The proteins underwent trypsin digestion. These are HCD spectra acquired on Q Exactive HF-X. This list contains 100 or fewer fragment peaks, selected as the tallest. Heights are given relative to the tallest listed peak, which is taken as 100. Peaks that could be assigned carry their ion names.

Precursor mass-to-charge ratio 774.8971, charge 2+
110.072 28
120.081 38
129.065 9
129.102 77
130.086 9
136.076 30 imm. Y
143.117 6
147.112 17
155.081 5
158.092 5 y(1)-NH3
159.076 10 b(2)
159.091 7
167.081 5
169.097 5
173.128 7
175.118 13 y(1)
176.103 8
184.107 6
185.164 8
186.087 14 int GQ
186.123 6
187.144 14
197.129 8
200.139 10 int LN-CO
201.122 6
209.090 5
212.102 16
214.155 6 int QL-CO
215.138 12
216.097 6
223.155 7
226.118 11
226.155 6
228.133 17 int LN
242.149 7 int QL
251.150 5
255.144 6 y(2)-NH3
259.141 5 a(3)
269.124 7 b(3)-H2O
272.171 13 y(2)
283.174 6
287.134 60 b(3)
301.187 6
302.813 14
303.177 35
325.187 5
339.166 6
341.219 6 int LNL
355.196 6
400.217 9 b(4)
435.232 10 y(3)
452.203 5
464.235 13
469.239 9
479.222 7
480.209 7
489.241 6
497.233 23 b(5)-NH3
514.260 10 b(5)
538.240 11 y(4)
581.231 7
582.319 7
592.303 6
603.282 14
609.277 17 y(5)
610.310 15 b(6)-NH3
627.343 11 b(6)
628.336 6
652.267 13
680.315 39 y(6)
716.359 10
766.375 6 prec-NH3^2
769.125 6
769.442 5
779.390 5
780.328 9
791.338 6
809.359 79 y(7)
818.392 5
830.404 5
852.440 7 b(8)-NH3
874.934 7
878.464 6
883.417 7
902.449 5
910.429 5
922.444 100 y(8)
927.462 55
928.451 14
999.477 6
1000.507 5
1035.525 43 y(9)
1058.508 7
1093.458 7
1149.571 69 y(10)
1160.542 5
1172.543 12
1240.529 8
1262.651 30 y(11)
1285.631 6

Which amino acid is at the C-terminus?
Arginine (R)

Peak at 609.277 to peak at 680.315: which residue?
Observed difference: 71.038. Matching residue: alanine (A). Residue mass: 71.037.

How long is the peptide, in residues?
Number of residues: 14.

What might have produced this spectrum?
TGQLNLIEAACYPR
Match probability: 99%

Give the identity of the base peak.
For m/z 922.444, the assignment is y(8): the last 8 residues (IEAACYPR), charge 1+.

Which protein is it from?
HECT domain E3 ubiquitin protein ligase 4 (Hectd4, E9Q2E4), residues 3053 to 3066.